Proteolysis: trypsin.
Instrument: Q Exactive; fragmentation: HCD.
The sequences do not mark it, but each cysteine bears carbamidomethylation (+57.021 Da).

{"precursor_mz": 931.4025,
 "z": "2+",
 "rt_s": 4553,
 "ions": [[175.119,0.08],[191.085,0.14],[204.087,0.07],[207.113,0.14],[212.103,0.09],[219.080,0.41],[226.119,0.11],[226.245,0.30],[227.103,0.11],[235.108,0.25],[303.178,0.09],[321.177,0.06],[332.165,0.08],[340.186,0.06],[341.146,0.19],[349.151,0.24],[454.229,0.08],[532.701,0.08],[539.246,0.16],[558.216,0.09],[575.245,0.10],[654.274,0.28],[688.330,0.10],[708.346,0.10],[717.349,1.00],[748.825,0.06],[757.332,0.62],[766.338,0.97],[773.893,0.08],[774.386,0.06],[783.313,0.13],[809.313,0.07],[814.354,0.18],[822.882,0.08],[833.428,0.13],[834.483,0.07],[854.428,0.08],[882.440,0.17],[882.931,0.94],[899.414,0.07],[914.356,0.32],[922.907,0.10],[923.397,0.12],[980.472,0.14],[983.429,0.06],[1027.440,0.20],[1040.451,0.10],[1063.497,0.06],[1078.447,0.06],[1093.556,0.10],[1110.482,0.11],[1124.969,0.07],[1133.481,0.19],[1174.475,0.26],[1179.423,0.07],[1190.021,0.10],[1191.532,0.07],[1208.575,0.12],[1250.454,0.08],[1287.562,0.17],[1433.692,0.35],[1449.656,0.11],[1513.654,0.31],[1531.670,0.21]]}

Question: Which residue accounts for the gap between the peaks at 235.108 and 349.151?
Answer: That is a gap of 114.043, so it matches asparagine (N) (residue mass 114.043).

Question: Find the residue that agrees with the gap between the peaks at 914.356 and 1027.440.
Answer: Between the peaks lies a gap of 113.084, matching leucine or isoleucine (L/I), for which the residue mass is 113.084.

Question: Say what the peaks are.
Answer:
539.246 → y5
654.274 → y6
783.313 → y7
914.356 → y8
1027.440 → y9
1174.475 → y10
1287.562 → y11
1513.654 → y13
757.332 → y13²⁺
814.354 → y14²⁺
235.108 → b2
349.151 → b3
575.245 → b5
688.330 → b6
1110.482 → y10-CH4SO
1449.656 → y13-CH4SO
748.825 → y13-NH3²⁺
558.216 → b5-NH3
207.113 → a2
340.186 → int. PEI
341.146 → int. NPE
454.229 → int. NPEI

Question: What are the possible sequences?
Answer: {"YANPEIM[+15.9949]IMEN[+0.9840]GYGDK": "99%"}